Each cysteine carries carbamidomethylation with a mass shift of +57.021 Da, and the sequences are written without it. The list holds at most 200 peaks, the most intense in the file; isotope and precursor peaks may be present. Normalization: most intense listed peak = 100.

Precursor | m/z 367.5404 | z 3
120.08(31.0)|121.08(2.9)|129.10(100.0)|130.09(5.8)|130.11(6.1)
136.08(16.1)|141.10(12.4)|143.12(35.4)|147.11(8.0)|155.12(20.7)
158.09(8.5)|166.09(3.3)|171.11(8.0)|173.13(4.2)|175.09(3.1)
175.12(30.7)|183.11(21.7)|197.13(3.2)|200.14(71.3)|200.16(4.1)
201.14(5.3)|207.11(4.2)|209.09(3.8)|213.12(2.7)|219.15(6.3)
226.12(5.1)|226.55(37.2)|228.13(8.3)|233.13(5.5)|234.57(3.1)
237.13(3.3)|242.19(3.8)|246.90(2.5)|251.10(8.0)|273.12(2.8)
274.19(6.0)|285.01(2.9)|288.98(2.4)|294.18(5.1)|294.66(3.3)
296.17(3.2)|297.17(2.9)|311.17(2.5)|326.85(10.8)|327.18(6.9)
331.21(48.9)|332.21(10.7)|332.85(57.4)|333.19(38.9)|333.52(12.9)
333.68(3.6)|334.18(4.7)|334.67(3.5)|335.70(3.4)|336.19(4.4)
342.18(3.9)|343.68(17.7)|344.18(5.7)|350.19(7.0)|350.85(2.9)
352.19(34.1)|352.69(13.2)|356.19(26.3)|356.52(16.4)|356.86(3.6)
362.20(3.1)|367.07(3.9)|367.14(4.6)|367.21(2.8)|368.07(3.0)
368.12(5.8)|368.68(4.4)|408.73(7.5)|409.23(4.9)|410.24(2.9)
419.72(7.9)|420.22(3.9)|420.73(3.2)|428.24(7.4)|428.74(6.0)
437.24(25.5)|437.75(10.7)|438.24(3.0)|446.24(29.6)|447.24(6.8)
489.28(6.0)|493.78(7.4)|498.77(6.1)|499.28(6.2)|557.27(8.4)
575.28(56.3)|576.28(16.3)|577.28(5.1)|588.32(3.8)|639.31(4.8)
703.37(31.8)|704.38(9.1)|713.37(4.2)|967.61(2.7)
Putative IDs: {"NLGLKEN(deam)GVR": "near certain, 99%"}
Mods: deamidation on N7
Formula: C46H81N15O16
Precursor error: +0.7 ppm
From protein: BMP family ABC transporter substrate-binding protein (CBS1_08005, A0ABX5QT34)
Observed mass: 1099.599 Da
Residues the ladder does not order: none
Explained peaks: LG-28 internal = 143.12, y1-17 = 158.09, LG internal = 171.11, y1 = 175.12, a2 = 200.14, a2 iso1 = 201.14, b2 = 228.13, LK internal = 242.19, y2 = 274.19, y3 = 331.21, y3 iso1 = 332.21, y6-17^2+ = 343.68, y6-17^2+ iso1 = 344.18, y6^2+ = 352.19, y6^2+ iso1 = 352.69, y7^2+ = 408.73, y7^2+ iso1 = 409.23, y8-18^2+ = 428.24, y8-18^2+ iso1 = 428.74, y8^2+ = 437.24, y8^2+ iso1 = 437.75, y8^2+ iso2 = 438.24, y4 = 446.24, y9^2+ = 493.78, y5-18 = 557.27, y5 = 575.28, y5 iso1 = 576.28, y5 iso2 = 577.28, y6 = 703.37, y6 iso1 = 704.38

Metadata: The sample was prepared from Fervidobacterium changbaicum. Protein cleavage by trypsin. What were the spectra measured on? Orbitrap Exploris 480.